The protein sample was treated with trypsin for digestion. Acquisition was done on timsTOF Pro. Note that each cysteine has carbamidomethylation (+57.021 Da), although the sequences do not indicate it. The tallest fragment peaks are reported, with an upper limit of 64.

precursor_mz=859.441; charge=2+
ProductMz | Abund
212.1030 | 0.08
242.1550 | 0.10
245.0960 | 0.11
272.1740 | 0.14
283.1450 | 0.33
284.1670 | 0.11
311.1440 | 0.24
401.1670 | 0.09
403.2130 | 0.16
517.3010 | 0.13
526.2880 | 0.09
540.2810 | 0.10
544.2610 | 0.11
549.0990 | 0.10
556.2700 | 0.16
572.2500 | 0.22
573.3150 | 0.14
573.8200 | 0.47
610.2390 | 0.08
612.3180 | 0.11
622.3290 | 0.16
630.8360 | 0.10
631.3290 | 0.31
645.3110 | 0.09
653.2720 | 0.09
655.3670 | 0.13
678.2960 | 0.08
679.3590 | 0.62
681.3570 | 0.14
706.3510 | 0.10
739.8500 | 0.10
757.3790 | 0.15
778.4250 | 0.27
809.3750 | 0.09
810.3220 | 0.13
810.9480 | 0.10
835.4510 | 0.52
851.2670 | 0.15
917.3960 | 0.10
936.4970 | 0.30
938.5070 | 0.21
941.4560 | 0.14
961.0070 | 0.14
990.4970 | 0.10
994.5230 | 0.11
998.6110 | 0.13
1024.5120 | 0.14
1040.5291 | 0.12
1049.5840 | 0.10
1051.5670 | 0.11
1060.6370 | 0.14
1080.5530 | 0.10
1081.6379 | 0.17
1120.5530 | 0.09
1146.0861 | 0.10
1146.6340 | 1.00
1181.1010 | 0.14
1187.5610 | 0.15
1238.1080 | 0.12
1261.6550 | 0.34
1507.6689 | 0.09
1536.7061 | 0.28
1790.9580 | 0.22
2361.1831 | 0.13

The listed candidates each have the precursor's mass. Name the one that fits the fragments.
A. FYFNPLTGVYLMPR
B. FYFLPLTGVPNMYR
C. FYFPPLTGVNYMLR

A - FYFNPLTGVYLMPR. Count of matched b and y ions: 12 for A, 2 for B and 2 for C.

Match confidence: confident, 99%
Matched peaks: {"y2": 272.1740, "y3": 403.2130, "y5": 679.3590, "y6": 778.4250, "y7": 835.4510, "y8": 936.4970, "y9": 1049.5840, "y10": 1146.6340, "y10^2": 573.8200, "y11^2": 630.8360, "b2": 311.1440, "b4": 572.2500, "y11-17^2": 622.3290, "a2": 283.1450, "NP internal": 212.1030}